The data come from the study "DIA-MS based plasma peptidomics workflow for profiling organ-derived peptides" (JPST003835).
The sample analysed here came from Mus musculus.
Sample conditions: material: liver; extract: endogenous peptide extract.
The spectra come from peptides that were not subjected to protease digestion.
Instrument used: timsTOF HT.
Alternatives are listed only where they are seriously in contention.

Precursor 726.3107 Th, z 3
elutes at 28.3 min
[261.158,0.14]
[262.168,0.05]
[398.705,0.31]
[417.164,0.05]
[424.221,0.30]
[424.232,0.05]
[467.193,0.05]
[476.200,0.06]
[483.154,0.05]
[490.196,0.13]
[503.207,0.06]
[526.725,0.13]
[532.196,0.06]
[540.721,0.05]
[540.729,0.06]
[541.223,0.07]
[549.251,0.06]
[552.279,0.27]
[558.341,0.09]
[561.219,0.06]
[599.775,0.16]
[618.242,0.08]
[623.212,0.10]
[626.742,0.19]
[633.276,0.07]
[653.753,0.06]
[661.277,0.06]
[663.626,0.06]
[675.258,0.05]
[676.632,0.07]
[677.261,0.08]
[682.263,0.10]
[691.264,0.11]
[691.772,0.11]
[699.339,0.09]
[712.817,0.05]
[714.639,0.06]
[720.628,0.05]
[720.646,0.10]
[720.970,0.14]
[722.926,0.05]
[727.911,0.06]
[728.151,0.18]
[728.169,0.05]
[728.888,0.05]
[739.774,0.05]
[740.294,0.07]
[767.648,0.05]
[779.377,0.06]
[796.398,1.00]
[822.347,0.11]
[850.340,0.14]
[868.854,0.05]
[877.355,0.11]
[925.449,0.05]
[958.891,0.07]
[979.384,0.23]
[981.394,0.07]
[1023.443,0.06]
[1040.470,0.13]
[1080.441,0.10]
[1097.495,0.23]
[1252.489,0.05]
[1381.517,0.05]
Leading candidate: DPDDKKPEDWEDSEFIPD [90%]
Mods: none
Monoisotopic mass: 2175.9120 Da
Intensity explained: 22%
Source protein: Calreticulin (Calr4, G5CPP0)
Order not fixed by the main ion series: D1-K6, W10-E11, D12-D18
Annotated peaks: 699.339 b6 | 720.628 p-NH3^3+ | 796.398 b7 | 822.347 y7 | 1023.443 b9-NH3 | 1040.470 b9 | 1252.489 y10 | 1381.517 y11